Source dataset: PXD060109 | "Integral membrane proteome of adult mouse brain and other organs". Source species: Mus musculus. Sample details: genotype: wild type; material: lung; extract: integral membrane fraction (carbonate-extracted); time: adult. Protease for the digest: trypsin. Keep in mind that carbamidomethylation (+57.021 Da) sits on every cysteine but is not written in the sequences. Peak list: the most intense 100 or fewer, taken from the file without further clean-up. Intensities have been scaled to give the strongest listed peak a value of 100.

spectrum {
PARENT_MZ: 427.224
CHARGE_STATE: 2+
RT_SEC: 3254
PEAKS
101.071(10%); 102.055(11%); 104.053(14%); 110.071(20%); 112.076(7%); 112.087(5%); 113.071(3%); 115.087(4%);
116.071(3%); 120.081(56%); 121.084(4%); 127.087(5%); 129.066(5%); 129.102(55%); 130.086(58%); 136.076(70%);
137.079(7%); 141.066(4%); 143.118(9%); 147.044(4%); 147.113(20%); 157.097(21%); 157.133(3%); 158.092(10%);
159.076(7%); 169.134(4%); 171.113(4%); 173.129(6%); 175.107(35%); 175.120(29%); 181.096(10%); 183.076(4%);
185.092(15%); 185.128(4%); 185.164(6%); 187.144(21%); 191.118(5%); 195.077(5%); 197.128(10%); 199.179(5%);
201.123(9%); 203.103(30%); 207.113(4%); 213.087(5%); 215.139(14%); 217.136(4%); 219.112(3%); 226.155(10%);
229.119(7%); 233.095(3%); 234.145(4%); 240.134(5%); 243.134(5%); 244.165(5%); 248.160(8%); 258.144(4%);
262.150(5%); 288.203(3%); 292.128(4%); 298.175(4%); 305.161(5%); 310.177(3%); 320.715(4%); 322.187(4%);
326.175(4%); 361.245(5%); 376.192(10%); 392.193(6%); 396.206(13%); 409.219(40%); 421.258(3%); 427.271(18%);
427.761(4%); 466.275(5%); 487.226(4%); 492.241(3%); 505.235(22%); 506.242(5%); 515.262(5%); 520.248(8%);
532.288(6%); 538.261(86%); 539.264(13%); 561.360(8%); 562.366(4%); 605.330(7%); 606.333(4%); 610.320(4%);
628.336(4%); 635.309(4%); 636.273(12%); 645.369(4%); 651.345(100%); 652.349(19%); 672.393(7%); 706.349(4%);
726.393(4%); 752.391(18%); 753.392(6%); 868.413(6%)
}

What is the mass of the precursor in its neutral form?
With 1.00728 as the proton mass, (m/z − 1.00728) × 2 = 852.433 Da.

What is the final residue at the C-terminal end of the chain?
R = arginine.

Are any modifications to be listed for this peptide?
No modification to report.

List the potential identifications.
1. TTIESFR, probability 95%

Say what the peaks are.
| m/z | ion |
|---|---|
| 651.345 | y5 |
| 538.261 | y4 |
| 120.081 | F immonium |
| 409.219 | y3 |
| 175.107 | a2 |
| 203.103 | b2 |
| 175.120 | y1 |
| 652.349 | y5+i |
| 752.391 | y6 |
| 185.092 | b2-H2O |
| 539.264 | y4+i |
| 102.055 | E immonium |
| 158.092 | y1-NH3 |
| 520.248 | y4-H2O |
| 392.193 | y3-NH3 |
| 753.392 | y6+i |
| 305.161 | y2-NH3 |
| 112.087 | R-NH3 immonium |
| 322.187 | y2 |
| 326.175 | y5(2+) |
| 121.084 | F immonium+i |
| 298.175 | b3-H2O |
Likely co-fragmented peptide: KQFQLMENSR, 3+, precursor 427.55. Ions: y2 262.150, y3 376.192, y4 505.235, b4 532.288, y5 636.273, b5 645.369